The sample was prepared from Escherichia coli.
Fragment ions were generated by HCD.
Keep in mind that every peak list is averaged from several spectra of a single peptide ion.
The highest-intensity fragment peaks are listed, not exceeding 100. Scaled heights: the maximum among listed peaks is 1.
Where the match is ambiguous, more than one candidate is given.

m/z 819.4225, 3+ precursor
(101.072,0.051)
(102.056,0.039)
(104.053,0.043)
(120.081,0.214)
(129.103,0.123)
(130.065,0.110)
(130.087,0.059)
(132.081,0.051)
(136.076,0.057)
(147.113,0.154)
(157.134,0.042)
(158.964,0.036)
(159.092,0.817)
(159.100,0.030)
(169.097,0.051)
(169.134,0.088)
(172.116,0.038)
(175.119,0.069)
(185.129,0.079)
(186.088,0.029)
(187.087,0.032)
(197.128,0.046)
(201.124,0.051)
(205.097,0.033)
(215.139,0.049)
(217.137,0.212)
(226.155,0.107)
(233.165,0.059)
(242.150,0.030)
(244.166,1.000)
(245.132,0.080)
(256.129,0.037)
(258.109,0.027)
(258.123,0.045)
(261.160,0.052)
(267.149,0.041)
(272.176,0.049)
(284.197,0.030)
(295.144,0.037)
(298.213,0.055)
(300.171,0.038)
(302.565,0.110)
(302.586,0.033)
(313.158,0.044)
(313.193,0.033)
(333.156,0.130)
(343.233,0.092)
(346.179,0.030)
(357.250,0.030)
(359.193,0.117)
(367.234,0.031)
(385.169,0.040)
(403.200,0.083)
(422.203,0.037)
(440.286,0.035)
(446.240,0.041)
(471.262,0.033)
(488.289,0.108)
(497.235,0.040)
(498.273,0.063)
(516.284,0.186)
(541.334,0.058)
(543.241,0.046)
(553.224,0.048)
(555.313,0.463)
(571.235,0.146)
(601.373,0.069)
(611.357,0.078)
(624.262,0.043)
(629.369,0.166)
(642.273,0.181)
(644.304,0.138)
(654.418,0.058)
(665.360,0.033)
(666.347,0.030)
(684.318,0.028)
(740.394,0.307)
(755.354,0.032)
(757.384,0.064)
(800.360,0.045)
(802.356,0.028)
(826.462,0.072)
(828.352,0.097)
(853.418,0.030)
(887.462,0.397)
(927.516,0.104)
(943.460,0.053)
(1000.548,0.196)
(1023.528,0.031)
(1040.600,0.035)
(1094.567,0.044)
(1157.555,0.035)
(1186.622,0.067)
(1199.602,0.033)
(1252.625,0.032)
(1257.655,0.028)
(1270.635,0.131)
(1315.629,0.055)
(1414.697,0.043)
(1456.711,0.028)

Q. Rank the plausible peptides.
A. {"MLTGLLPASEGEAWLFGQPVDPK": 0.99}

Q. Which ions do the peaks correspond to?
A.
mz,ion
101.072,immonium Q
102.056,immonium E
104.053,immonium M
120.081,immonium F
129.103,y(1)-H2O
130.087,y(1)-NH3
147.113,y(1)
159.092,immonium W
169.097,internal-PA
169.134,internal-PV-CO
186.088,internal-GQ
197.128,internal-PV
205.097,internal-FG
215.139,internal-LT
217.137,a(2)
226.155,y(2)-H2O
233.165,internal-LF-CO
244.166,y(2)
245.132,b(2)
256.129,internal-PAS
258.109,internal-GEA
258.123,internal-AW
261.160,internal-LF
272.176,internal-WL-CO
284.197,internal-GLL
300.171,internal-WL
333.156,internal-FGQ
346.179,b(3)
359.193,y(3)
385.169,internal-PASE
403.200,b(4)
446.240,internal-LFGQ
488.289,a(5)
498.273,b(5)-H2O
516.284,b(5)
555.313,y(5)
571.235,internal-PASEGE
601.373,a(6)
611.357,b(6)-H2O
629.369,b(6)
665.360,y(6)-H2O
666.347,y(6)-NH3
740.394,y(7)
887.462,y(8)
1000.548,y(9)
1186.622,y(10)
1199.602,b(12)
1252.625,b(13)-H2O
1257.655,y(11)
1270.635,b(13)
1456.711,b(14)

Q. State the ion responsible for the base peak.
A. The ion at m/z 244.166 is y(2), corresponding to the last 2 residues (PK), charge 1+.

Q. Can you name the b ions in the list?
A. b2, b3, b4, b5, b6, b12, b13 and b14.